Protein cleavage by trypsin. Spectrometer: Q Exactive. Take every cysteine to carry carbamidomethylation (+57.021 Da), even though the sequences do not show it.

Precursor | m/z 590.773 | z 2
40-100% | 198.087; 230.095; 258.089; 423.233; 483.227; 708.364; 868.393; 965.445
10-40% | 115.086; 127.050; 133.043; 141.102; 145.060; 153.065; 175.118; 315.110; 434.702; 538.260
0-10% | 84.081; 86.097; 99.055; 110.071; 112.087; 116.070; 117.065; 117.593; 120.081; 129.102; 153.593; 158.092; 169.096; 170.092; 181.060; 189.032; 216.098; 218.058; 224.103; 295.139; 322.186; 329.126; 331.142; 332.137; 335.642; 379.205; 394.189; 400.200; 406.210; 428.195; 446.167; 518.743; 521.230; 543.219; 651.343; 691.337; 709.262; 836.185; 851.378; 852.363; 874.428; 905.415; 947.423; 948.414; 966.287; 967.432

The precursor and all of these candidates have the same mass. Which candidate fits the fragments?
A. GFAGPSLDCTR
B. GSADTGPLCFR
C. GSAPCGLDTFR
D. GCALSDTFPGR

(C)
Matches among the b and y ions: 2 for A, 7 for B, 13 for C and 3 for D.

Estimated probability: 0.99
Peaks accounted for: 175.118 y1, 322.186 y2, 423.233 y3, 538.260 y4, 651.343 y5, 708.364 y6, 868.393 y7, 434.702 y7++, 965.445 y8, 483.227 y8++, 518.743 y9++, 145.060 b2, 216.098 b3, 158.092 y1-NH3, 406.210 y3-NH3, 521.230 y4-NH3, 691.337 y6-NH3, 948.414 y8-NH3, 127.050 b2-H2O, 198.087 b3-H2O, 295.139 b4-H2O, 117.065 a2, 141.102 internal-AP-CO, 169.096 internal-AP, 218.058 internal-CG, 230.095 internal-PC-CO, 258.089 internal-PC, 315.110 internal-PCG, 329.126 internal-APC, 331.142 internal-CGL, 428.195 internal-PCGL, 446.167 internal-CGLD, 543.219 internal-PCGLD, 86.097 imm. L/I, 112.087 imm. R-NH3, 120.081 imm. F, 133.043 imm. C(cam)